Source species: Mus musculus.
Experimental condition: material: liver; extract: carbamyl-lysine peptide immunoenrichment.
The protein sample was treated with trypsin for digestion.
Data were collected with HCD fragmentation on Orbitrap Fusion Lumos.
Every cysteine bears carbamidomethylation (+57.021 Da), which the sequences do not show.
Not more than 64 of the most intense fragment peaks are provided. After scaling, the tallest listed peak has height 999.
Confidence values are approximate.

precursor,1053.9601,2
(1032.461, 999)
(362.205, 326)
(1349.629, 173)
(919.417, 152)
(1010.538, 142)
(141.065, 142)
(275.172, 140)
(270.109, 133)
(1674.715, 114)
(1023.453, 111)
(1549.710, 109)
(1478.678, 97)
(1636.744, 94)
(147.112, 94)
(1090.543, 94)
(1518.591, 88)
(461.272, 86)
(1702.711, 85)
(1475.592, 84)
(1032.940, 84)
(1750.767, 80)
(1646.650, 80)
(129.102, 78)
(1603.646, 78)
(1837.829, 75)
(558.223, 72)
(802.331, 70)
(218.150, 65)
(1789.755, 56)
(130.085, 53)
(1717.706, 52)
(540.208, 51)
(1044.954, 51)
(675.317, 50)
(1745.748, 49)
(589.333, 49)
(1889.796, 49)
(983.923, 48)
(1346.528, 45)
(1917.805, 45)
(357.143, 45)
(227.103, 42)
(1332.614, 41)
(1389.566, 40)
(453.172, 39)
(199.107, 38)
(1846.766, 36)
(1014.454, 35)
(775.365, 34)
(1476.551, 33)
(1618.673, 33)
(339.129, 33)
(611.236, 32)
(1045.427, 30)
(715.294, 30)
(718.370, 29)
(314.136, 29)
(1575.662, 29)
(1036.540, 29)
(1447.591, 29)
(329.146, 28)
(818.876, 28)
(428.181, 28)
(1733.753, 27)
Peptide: [Carbamyl]-PESNSAEGSDRSEEQVSGAK
Chance of being right: 0.60
Neutral mass: 2105.906 Da
Annotation: 147.112 y1+, 218.150 y2+, 275.172 y3+, 362.205 y4+, 461.272 y5+, 589.333 y6+, 718.370 y7+, 1090.543 y10+, 1349.629 y13+, 675.317 y13++, 1478.678 y14+, 1549.710 y15+, 775.365 y15++, 1636.744 y16+, 818.876 y16++, 1750.767 y17+, 1837.829 y18+, 919.417 y18++, 983.923 y19++, 141.065 b1+, 270.109 b2+, 357.143 b3+, 558.223 b5+, 1389.566 b13+, 1518.591 b14+, 1646.650 b15+, 1745.748 b16+, 1889.796 b18+, 129.102 y1-H2O+, 130.085 y1-NH3+, 1332.614 y13-NH3+, 1733.753 y17-NH3+, 339.129 b3-H2O+, 453.172 b4-H2O+, 540.208 b5-H2O+, 611.236 b6-H2O+, 329.146 a3+, 1044.954 precursor-H2O++